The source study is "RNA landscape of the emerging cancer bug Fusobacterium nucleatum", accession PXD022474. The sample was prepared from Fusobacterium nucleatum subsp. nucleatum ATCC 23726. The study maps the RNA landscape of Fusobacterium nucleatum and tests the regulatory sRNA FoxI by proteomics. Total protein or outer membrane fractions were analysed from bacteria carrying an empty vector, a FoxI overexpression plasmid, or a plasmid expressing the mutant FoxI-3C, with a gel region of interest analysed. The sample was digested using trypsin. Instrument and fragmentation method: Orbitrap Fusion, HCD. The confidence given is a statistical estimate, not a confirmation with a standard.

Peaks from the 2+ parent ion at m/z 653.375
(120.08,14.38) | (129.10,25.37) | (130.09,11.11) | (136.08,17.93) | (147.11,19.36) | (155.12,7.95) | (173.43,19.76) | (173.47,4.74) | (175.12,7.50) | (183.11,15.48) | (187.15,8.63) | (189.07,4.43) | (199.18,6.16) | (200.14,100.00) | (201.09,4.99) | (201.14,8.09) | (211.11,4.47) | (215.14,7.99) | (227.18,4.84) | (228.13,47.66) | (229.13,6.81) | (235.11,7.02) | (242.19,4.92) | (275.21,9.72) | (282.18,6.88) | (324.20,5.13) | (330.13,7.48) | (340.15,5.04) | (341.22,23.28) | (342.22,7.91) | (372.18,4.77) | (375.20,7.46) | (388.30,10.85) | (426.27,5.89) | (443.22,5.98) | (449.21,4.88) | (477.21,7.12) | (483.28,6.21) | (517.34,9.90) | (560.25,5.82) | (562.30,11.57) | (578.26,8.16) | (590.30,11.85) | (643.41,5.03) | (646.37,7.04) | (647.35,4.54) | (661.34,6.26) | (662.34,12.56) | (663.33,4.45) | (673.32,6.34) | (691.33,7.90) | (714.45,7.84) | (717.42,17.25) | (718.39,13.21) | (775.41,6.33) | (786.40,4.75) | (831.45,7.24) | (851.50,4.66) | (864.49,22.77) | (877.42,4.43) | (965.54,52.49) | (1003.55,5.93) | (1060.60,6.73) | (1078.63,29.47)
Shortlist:
1. NLLTFAEELKK (99%)
PTMs: none
Chemical formula: C60H100N14O18
Calculated monoisotopic mass: 1304.7340 Da
Share of listed intensity explained: 61%
Bond coverage: 9 of 10
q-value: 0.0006
From protein: Alanine racemase domain protein (HMPREF0397_0197, D5RAG2)
Residues: 146-156
Species: Fusobacterium nucleatum
Precursor neutral mass: 1304.735 Da
Order not fixed by the main ion series: N1-L2
Peak labels:
147.11 y1
275.21 y2
388.30 y3
517.34 y4
646.37 y5
717.42 y6
864.49 y7
965.54 y8
1078.63 y9
228.13 b2
341.22 b3
129.10 y1-H2O
130.09 y1-NH3
1060.60 y9-H2O
211.11 b2-NH3
200.14 a2
187.15 internal LT-CO
199.18 internal LL-CO
201.09 internal AE
215.14 internal LT
227.18 internal LL
242.19 internal LK
330.13 internal AEE
372.18 internal EEL
120.08 F immonium